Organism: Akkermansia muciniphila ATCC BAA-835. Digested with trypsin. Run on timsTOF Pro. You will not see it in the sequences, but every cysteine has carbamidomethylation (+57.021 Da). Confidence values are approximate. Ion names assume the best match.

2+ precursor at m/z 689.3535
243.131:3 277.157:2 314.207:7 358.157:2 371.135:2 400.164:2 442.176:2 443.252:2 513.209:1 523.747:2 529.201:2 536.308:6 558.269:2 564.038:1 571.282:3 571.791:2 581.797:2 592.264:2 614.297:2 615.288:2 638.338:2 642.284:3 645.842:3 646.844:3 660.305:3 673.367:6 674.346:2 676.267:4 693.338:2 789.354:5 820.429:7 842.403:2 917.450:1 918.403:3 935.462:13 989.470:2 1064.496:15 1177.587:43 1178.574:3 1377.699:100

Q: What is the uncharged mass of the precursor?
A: 1376.692 Da, which is the difference m/z − 1.00728 multiplied by 2.

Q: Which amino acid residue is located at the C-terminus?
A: Lysine (K)

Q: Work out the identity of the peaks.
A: 536.308 y4, 673.367 y5 +H, 820.429 y6 +F, 935.462 y7 +D, 1064.496 y8 +E, 1177.587 y9 +L, 645.842 y10^2 +L, 314.207 b3 +SLL, 443.252 b4 +E, 842.403 b7 +DFH, 989.470 b8 +F, 917.450 y7-H2O, 523.747 y8-H2O^2, 1377.699 prec, 400.164 int. DFH, 529.201 int. EDFH

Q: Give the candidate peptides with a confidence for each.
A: SLLEDFHFLEK
Match confidence: firm, 99%